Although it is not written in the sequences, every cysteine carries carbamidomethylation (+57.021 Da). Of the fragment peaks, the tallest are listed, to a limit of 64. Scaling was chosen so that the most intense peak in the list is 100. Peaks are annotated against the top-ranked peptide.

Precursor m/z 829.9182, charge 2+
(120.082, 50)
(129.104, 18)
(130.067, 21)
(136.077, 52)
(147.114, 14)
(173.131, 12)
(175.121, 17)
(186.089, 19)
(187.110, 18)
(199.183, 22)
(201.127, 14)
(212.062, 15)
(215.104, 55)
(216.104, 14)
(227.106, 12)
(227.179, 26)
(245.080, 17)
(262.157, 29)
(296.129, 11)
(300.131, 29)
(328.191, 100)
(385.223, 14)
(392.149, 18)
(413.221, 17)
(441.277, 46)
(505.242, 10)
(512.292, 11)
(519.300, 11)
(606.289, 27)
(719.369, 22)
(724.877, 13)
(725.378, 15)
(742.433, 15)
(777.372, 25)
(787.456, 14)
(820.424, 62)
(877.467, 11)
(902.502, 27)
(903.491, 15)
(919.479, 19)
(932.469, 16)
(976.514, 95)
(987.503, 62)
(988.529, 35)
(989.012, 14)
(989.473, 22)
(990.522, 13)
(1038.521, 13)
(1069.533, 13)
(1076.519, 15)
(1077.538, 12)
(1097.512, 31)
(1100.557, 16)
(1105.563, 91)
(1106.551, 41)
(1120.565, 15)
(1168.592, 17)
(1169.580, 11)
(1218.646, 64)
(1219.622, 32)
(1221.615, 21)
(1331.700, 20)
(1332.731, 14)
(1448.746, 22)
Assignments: {"147.114": "y1+ +K", "1069.533": "y9+", "1168.592": "y10+ +V", "245.080": "b2+ +ED", "392.149": "b3+ +F", "129.104": "y1-H2O+", "519.300": "y4-H2O+", "120.082": "immonium F", "136.077": "immonium Y"}
Peptide call: EDFVVDGFNVLYNK, 45%
Precursor neutral mass: 1657.822 Da

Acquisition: Organism of origin: Homo sapiens. Conditions of this sample: strain: HK-2; material: cells; treatment: sodium oxalate. The proteins were cleaved with trypsin. Mass spectrometer Q Exactive, fragmentation HCD.